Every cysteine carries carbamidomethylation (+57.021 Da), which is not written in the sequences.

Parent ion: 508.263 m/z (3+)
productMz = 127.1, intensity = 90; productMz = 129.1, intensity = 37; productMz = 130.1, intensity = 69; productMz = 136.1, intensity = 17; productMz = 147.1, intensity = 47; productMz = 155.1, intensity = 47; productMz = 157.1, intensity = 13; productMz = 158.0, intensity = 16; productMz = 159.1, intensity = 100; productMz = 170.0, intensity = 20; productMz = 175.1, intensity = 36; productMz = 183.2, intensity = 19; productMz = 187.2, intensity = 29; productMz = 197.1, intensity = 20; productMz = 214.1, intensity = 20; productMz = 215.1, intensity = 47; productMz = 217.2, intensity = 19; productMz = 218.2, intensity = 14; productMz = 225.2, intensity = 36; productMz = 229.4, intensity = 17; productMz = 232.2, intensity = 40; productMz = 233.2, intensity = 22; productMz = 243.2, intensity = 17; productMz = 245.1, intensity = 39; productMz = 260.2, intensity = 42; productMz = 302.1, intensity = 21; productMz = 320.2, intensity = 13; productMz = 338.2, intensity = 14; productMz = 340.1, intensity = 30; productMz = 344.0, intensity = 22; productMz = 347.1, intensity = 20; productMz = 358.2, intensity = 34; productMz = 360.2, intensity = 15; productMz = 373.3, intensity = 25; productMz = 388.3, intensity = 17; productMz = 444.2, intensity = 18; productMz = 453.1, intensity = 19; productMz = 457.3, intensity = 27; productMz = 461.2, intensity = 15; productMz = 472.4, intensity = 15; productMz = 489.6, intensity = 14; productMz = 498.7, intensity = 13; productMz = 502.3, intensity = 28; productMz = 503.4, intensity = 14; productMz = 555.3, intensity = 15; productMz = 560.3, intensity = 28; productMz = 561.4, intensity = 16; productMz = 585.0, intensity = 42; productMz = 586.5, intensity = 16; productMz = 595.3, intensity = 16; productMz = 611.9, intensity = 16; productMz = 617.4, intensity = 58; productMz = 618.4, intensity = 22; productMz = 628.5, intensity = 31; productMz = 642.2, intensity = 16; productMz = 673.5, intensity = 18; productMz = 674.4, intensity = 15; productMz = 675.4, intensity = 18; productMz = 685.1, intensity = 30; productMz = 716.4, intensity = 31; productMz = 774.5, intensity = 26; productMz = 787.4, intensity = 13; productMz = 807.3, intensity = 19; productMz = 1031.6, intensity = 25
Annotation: 147.1 y1, 260.2 y2, 373.3 y3, 187.2 y3++, 502.3 y4, 617.4 y5, 716.4 y6, 787.4 y7, 1031.6 y9, 585.0 y10++, 628.5 y11++, 685.1 y12++, 489.6 y13+++, 155.1 b2, 807.3 b8, 129.1 y1-H2O, 243.2 y2-NH3, 127.1 a2, 618.4 y5 isotope
What it could be:
  GPLSHDEAVDELLK (prob. 99%)
Monoisotopic mass: 1521.7675 Da | Intensity explained: 38% | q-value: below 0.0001 | From protein: Poly(A) polymerase PcnA (pcnB, I7GBZ5) | Residues: 461-474 | Organism: Mycolicibacterium smegmatis | Neutral mass: 1521.767 Da

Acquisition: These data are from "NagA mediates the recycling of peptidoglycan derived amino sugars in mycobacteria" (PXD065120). Sample species: Mycolicibacterium smegmatis. Recorded for this sample: material: whole cells; medium: Middlebrook 7H9; time: mid-exponential phase (OD600 0.8); genotype: wild type. Proteins were digested with trypsin. The measurements were made on Orbitrap Fusion. Fragments were measured at unit resolution, so match them within 0.5 m/z.